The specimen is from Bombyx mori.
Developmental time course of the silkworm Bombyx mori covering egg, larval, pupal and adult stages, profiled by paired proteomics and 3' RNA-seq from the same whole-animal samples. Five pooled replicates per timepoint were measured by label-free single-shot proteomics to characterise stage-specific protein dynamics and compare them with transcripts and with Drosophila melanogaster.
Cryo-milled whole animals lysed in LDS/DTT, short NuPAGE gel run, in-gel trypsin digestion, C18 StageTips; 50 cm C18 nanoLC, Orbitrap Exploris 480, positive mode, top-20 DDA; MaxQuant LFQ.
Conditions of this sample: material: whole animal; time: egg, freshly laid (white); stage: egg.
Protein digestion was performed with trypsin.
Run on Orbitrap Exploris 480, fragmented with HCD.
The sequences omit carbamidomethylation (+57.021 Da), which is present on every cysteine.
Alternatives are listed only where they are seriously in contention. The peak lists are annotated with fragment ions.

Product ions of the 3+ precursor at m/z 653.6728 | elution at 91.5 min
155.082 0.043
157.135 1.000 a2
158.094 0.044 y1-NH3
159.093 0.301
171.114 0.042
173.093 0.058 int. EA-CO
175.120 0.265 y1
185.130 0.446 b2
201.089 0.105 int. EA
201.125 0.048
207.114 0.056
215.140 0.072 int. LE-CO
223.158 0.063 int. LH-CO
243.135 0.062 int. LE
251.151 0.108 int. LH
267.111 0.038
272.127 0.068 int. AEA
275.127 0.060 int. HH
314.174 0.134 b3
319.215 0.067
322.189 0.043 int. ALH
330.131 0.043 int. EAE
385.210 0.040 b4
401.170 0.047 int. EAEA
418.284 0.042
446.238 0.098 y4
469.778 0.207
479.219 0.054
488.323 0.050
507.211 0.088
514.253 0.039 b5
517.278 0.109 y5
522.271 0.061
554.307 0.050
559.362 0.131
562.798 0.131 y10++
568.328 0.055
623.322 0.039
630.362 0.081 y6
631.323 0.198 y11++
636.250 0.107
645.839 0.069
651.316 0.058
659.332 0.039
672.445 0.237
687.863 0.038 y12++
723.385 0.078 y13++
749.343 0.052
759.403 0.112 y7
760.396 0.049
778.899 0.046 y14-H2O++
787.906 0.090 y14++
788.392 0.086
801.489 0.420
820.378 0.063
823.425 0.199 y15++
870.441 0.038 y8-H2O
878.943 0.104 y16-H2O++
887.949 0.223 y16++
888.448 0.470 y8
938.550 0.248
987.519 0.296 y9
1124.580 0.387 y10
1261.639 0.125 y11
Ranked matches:
* ALEAEALHHVEELAAAER - near certain
Calculated monoisotopic mass: 1957.9858 Da; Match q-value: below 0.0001; Residues the ladder does not order: A1-L2, A15-E17